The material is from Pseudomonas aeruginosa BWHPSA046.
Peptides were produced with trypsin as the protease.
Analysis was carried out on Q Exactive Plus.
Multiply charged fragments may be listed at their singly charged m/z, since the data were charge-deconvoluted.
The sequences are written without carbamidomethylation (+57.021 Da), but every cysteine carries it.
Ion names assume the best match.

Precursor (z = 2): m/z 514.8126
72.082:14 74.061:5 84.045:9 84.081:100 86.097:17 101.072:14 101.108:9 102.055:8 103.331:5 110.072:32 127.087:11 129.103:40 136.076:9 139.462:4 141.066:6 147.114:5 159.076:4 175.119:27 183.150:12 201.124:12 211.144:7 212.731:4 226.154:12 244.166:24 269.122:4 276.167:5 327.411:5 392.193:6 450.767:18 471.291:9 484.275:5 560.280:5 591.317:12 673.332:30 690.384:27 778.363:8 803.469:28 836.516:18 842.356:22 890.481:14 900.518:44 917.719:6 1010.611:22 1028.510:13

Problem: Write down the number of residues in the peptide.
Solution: Its length is 9 residues.

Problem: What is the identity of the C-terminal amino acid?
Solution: Lysine (K).

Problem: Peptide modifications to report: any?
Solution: Affirmative: oxidation on M6.

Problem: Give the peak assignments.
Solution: y1 +K 147.114, y2 +P 244.166, y5 +VM(+15.99)T 591.317, y6 +V 690.384, y7 +L 803.469, y8 +P 900.518, y8++ 450.767, b2 +KP 226.154, y1-H2O 129.103, b4-NH3++ 211.144, a1 101.108, imm V 72.082, imm T 74.061, imm K-NH3 84.081, imm L/I 86.097

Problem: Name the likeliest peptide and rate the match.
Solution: KPLVVM(+15.99)TPK (near certain, 99%)

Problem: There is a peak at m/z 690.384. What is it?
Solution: It is y6 at m/z 690.384: the last 6 residues (VVMTPK), charge 1+.